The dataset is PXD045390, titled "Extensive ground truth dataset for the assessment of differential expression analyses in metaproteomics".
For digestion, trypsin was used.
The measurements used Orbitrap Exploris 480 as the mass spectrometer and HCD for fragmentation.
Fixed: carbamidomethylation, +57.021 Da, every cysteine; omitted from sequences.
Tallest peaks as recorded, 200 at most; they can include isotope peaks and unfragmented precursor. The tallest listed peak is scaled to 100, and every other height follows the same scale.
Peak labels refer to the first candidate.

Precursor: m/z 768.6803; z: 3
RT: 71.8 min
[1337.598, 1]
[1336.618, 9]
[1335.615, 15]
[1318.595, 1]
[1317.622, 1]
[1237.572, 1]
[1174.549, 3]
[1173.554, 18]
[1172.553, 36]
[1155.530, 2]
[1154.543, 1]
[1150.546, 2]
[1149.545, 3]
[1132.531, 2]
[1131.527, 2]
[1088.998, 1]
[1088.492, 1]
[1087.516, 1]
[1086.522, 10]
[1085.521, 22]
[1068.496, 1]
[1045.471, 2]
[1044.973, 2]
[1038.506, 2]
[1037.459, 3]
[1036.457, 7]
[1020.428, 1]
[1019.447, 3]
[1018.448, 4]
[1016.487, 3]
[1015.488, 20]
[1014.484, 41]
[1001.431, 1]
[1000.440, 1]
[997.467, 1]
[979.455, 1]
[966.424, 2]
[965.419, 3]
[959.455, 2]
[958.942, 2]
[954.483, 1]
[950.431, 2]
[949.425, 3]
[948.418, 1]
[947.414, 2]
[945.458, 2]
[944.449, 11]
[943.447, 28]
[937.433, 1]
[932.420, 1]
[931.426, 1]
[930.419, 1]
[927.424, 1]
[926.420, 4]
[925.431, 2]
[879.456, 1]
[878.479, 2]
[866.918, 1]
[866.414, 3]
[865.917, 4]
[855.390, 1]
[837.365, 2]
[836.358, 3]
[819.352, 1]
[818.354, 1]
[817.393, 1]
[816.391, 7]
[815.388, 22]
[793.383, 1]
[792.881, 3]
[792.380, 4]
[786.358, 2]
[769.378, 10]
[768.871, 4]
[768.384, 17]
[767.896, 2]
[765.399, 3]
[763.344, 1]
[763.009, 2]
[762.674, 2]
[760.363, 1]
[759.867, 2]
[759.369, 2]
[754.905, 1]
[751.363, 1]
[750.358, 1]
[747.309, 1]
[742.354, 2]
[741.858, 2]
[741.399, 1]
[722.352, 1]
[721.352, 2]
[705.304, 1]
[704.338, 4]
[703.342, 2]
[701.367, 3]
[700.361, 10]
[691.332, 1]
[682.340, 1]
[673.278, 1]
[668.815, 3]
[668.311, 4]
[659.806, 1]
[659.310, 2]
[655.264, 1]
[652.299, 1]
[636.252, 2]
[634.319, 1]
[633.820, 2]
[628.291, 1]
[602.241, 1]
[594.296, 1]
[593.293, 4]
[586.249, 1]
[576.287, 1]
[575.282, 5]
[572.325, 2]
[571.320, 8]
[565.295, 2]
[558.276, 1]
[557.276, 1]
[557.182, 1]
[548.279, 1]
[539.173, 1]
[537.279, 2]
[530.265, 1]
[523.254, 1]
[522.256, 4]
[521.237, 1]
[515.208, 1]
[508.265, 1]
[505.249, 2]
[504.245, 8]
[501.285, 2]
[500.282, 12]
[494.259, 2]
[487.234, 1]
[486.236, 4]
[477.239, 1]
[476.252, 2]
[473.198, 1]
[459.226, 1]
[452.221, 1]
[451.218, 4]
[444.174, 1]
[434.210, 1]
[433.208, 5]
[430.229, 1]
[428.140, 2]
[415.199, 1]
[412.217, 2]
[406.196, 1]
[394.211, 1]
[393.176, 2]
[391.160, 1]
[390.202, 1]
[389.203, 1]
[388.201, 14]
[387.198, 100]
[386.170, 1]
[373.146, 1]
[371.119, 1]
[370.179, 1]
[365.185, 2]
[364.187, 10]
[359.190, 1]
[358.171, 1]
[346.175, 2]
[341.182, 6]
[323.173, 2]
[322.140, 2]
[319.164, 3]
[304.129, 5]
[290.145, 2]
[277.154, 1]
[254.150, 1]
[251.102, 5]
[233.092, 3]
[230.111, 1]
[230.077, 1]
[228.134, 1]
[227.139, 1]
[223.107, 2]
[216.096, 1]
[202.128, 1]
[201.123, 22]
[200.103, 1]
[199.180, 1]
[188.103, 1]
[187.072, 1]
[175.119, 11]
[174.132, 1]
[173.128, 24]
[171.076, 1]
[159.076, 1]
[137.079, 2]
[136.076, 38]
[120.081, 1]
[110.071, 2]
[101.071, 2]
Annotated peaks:
y1 175.119
y5 537.279
y6 652.299
y7 765.399
y8 878.479
y9^2+ 508.265
y12^2+ 633.820
y13^2+ 691.332
y14^2+ 741.858
y15^2+ 792.380
y16^2+ 865.917
y17^2+ 930.419
y18^2+ 958.942
y20^2+ 1044.973
y21^2+ 1088.492
b2 216.096
y13-H2O^2+ 682.340
y20-NH3^2+ 1036.457
b4-NH3 371.119
b5-NH3 428.140
b6-NH3 557.182
b13-H2O^2+ 636.252
b16-NH3^2+ 818.354
a1 101.071
a2 188.103
parent-H2O^3+ 762.674
Imm-H 110.071
Imm-F 120.081
y12^2+ iso1 634.319
y14^2+ iso1 742.354
parent-H2O^3+ iso1 763.009
parent-H2O^3+ iso2 763.344
y15^2+ iso1 792.881
y15^2+ iso2 793.383
y16^2+ iso1 866.414
y16^2+ iso2 866.918
y20^2+ iso1 1045.471
y21^2+ iso1 1088.998
Ranked matches:
#1 QSGDGEFTTDGGHHIIDASFGR - 60%
#2 QSGDGEFTTDGGHHILDASFGR - 30%
The I/L forms fit the peaks equally well.
Measured neutral mass: 2303.019 Da
Looks chimeric with: SLYSAAQDEAIPDR (2+), giving b2 201.123, y2 290.145, b3 364.187, y3 387.198, b4 451.218, y4 500.282, b5 522.256, y5 571.320, b6 593.293, y6 700.361, b7 721.352, y7 815.388, y8 943.447, b9 965.419, y9 1014.484, y10 1085.521, b11 1149.545, y11 1172.553, y12 1335.615